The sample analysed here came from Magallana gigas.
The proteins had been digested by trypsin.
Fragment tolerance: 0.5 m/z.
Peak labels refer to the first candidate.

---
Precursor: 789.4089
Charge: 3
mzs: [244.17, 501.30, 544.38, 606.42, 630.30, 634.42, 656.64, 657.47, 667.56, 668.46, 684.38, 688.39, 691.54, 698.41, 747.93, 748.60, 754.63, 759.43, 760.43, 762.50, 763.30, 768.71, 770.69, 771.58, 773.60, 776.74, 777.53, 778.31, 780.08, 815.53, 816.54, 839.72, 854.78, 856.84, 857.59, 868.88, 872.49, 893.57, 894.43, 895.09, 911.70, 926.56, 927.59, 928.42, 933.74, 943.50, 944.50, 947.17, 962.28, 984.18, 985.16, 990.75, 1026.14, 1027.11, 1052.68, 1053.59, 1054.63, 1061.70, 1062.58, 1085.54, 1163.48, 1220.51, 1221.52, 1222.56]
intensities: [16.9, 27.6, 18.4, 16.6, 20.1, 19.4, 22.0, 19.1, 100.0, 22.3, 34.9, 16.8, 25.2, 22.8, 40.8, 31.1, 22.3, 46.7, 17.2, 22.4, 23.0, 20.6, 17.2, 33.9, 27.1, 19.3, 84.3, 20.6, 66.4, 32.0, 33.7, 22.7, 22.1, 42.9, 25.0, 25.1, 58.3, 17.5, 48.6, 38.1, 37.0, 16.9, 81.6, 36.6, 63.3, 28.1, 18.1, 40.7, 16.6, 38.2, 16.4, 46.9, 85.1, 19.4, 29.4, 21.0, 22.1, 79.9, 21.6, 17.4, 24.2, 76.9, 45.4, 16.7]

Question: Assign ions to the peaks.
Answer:
  501.30 y4
  630.30 y5
  759.43 y6
  872.49 y7
  1085.54 y9
  656.64 y12++
  770.69 y14++
  1054.63 b9
  698.41 b13++
  747.93 b14++
  868.88 b16++
  933.74 b17++
  990.75 b18++
  760.43 y6 isotope

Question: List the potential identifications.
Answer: NKVEIIEVEGVANVLEENPDR [99%]

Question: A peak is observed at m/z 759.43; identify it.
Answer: Peak m/z 759.43 -> y6: the last 6 residues (EENPDR), charge 1+.

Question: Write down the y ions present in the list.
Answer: y4, y5, y6, y7, y9, y12 and y14.

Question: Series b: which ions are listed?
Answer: b9, b13, b14, b16, b17 and b18.

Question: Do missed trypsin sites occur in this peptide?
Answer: Yes, 1; the enzyme did not cut after K2.